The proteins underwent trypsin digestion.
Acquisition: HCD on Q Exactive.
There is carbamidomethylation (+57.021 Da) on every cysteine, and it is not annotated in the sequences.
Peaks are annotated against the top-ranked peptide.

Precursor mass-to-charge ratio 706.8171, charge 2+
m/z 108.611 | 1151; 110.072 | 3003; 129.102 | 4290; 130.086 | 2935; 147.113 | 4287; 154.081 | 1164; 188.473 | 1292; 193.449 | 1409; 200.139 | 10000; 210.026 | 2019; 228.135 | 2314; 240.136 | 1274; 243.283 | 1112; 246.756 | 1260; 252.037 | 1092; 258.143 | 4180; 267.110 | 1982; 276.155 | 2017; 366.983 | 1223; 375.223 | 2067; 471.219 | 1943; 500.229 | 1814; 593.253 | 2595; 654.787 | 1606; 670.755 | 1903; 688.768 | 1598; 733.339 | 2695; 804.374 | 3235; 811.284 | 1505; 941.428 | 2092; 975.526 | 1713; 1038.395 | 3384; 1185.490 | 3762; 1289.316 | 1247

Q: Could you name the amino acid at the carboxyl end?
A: K = lysine.

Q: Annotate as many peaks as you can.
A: 147.113 y1 | 276.155 y2 | 375.223 y3 | 733.339 y6 | 804.374 y7 | 941.428 y8 | 471.219 y8^2 | 1185.490 y10 | 593.253 y10^2 | 228.135 b2 | 1038.395 b9 | 129.102 y1-H2O | 130.086 y1-NH3 | 258.143 y2-H2O | 200.139 a2 | 267.110 internal EH | 110.072 immonium H

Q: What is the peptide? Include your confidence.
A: NIDEHANEDVEK (prob. 99%)

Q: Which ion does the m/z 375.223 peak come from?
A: m/z 375.223 is due to y3, that is, the last 3 residues (VEK), charge 1+.

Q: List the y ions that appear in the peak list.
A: y1, y2, y3, y6, y7, y8 and y10.